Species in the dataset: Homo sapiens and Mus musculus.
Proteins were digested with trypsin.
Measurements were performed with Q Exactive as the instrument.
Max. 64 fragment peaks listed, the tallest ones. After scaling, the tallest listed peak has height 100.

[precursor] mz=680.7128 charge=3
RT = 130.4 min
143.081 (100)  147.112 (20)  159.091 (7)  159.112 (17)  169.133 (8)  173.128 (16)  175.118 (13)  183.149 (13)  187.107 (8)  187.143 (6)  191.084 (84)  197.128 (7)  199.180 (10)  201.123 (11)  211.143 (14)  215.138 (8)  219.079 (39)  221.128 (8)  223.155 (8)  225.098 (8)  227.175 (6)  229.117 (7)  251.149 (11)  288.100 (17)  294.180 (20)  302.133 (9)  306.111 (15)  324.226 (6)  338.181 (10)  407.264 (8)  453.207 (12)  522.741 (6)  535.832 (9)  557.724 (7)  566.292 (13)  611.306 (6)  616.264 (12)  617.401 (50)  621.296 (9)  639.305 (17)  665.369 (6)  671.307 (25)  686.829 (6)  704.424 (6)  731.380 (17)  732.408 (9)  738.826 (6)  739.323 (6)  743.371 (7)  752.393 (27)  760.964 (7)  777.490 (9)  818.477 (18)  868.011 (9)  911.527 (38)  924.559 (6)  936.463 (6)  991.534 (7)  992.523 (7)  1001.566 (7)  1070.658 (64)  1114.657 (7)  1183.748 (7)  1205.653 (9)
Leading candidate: SMSVDLSHIPLKDPLLFK (secure)
PTMs: none
Monoisotopic mass: 2039.1125 Da
Explained intensity: 59%
Backbone bonds with an ion: 11 of 17
Protein: Bridge-like lipid transfer protein family member 3B (BLTP3B, A0JNW5)
Protein's organism: Homo sapiens
Order taken from the database: S1-M2, S7-H8, P10-D13, P14-L15
Annotated peaks: y1 147.112, SV-CO internal 159.112, LS-CO internal 173.128, IP-CO internal 183.149, SV internal 187.107, a2 191.084, LL-CO internal 199.180, LS internal 201.123, IP internal 211.143, b2 219.079, HI-CO internal 223.155, SH internal 225.098, LL internal 227.175, DL internal 229.117, HI internal 251.149, b3-H2O 288.100, y2 294.180, SVD internal 302.133, b3 306.111, IPL internal 324.226, LSH internal 338.181, y3 407.264, DLSH internal 453.207, y9 2+ 535.832, y5 617.401, y12 2+ 704.424, y13 2+ 760.964, y14 2+ 818.477, y15 2+ 868.011, y16 2+ 911.527, y9 1070.658, y10 1183.748